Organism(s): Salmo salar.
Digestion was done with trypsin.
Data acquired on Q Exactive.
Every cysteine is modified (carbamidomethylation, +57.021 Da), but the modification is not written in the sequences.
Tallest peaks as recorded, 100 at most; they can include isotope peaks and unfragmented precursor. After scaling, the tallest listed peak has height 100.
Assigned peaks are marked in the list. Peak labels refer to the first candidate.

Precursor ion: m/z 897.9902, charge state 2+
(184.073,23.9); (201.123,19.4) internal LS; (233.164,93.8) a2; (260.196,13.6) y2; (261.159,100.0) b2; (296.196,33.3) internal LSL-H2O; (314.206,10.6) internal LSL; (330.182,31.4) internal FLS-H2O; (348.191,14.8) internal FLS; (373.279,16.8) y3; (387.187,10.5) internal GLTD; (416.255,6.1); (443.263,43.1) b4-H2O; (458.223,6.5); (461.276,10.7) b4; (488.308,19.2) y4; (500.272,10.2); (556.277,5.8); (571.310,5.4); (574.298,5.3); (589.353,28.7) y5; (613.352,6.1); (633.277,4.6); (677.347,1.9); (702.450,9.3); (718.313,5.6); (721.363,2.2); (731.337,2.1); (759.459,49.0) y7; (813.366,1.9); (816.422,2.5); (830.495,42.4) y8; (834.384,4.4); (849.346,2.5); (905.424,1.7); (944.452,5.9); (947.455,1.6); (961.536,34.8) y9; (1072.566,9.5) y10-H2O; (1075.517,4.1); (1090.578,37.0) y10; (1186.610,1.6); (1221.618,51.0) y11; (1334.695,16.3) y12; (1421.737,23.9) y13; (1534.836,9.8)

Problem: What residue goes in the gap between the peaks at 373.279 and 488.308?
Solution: Peak-to-peak difference 115.029; matches aspartate (D), residue mass 115.027.

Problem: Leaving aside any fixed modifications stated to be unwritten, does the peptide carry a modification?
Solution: No, none.

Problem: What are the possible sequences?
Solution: IFLSLMEMAGLTDLLK (confidence 99%)

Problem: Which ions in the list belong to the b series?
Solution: b2 and b4.

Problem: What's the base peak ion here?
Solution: At m/z 261.159: b2, corresponding to the first 2 residues (IF), charge 1+.

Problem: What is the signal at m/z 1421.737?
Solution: The peak at m/z 1421.737 is assigned to y13, which represents the last 13 residues (SLMEMAGLTDLLK), charge 1+.

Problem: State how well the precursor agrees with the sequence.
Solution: The calculated m/z comes out at 897.9908, for an error of -0.7 ppm.